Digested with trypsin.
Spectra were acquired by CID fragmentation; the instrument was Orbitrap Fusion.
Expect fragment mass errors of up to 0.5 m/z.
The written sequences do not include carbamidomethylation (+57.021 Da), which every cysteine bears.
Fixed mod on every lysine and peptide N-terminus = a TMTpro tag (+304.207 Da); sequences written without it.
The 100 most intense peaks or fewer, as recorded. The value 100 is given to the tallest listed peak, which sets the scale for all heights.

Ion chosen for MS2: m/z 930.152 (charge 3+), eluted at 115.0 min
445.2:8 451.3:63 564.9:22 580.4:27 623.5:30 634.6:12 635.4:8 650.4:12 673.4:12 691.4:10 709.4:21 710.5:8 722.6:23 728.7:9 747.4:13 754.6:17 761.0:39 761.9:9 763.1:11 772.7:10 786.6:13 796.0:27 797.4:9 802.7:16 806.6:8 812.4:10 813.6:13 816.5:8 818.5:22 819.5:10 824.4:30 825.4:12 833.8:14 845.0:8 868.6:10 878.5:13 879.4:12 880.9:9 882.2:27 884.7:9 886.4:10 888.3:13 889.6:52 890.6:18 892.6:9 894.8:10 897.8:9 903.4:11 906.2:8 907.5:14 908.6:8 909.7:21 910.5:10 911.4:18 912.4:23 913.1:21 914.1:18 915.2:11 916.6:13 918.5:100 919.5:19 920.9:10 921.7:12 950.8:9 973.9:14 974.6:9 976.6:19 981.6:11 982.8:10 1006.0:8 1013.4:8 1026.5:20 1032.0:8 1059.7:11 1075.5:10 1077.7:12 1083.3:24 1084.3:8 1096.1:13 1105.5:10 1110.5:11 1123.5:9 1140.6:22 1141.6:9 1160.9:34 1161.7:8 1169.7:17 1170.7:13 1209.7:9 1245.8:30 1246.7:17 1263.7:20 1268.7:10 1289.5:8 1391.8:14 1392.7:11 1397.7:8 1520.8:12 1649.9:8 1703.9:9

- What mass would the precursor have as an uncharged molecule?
  Using (m/z − 1.00728) × 3, the mass is 2787.434 Da.

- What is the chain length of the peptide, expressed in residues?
  20 residues long.

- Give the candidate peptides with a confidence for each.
  * LSELAASTSVQEQNTTDEEK (prob. 99%)

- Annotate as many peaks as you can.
  y1 = 451.3 | y2 = 580.4 | y3 = 709.4 | y4 = 824.4 | y6 = 1026.5 | y7 = 1140.6 | y8 = 1268.7 | y9 = 1397.7 | y14²⁺ = 950.8 | b4 = 747.4 | b5 = 818.5 | b6 = 889.6 | b6²⁺ = 445.2 | b7 = 976.6 | b8 = 1077.7 | b10 = 1263.7 | b11 = 1391.8 | b12 = 1520.8 | b12²⁺ = 761.0 | b14²⁺ = 882.2 | b18²⁺ = 1105.5 | b19²⁺ = 1169.7 | y3-H2O = 691.4 | y4-H2O = 806.6 | y7-NH3 = 1123.5 | b10-H2O = 1245.8 | b10-H2O²⁺ = 623.5 | b19-H2O²⁺ = 1160.9 | y3 iso1 = 710.5 | b5 iso1 = 819.5 | y4 iso1 = 825.4 | b6 iso1 = 890.6 | y7 iso1 = 1141.6 | b10-H2O iso1 = 1246.7 | b11 iso1 = 1392.7

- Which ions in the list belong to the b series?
  b4, b5, b6, b7, b8, b10, b11, b12, b14, b18 and b19.

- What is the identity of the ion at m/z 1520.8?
  The m/z 1520.8 peak is b12, meaning the first 12 residues (LSELAASTSVQE), charge 1+.

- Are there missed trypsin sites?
  Missed cleavages: none.